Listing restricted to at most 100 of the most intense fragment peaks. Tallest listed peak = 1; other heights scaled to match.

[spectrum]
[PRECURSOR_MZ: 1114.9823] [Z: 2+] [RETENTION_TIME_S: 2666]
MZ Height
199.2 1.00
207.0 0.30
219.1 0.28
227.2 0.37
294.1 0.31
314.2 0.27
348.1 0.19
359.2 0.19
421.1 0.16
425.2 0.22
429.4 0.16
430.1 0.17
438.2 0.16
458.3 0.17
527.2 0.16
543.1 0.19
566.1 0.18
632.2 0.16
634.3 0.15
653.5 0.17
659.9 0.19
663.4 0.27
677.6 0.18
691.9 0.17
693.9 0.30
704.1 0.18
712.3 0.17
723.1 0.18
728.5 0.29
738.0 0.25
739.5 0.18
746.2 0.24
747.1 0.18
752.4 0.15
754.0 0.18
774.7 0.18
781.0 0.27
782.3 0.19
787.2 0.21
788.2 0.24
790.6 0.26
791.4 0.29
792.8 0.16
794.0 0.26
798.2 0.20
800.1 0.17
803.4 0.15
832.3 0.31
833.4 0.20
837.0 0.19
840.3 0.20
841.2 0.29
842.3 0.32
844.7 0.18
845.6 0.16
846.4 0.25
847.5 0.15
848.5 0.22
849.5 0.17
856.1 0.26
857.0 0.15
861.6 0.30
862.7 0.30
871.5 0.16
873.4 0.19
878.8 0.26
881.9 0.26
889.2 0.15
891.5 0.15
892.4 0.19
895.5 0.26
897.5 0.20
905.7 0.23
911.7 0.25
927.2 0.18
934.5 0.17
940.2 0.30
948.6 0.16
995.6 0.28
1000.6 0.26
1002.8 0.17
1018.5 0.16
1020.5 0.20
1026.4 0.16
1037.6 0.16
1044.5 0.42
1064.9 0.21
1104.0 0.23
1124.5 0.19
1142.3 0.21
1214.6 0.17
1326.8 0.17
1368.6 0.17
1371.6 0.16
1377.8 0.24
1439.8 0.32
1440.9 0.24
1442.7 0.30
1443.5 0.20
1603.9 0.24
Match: IISSGSEIGNHSWAYDSMSGM (near certain)
PTMs: none
Elemental formula: C94H141N25O34S2
Calculated mass: 2227.9514 Da
Precursor error: -0.6 ppm
Explained intensity: 17%
Bond coverage: 9 of 20
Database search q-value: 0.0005
Source protein: cellulase (Ccel_0286, B8I593)
Residues: 154-174
Species: Ruminiclostridium cellulolyticum
Order not fixed by the main ion series: S4-G5, S6-I8, G9-W13, Y15-S17, G20-M21
Marked peaks: 199.2 (a2), 207.0 (y2), 227.2 (b2), 294.1 (y3), 314.2 (b3), 425.2 (y4), 458.3 (b5), 527.2 (b6-H2O), 1368.6 (b13), 1439.8 (b14), 1440.9 (b14 13C), 1442.7 (y13)

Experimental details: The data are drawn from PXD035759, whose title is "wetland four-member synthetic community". Recorded for this sample: organism: Ruminiclostridium cellulolyticum + Desulfovibrio vulgaris + Methanospirillum hungatei + Methanosaeta concilii; strain: H10 + Hildenborough + JF-1 + GP6; material: cells (quad-culture cell pellet); medium: modified VM medium with 10 g/L cellulose. enzyme=trypsin. Acquisition details: instrument LTQ Orbitrap Elite, fragmentation HCD. Low-resolution MS/MS; allow 0.5 m/z on fragment masses.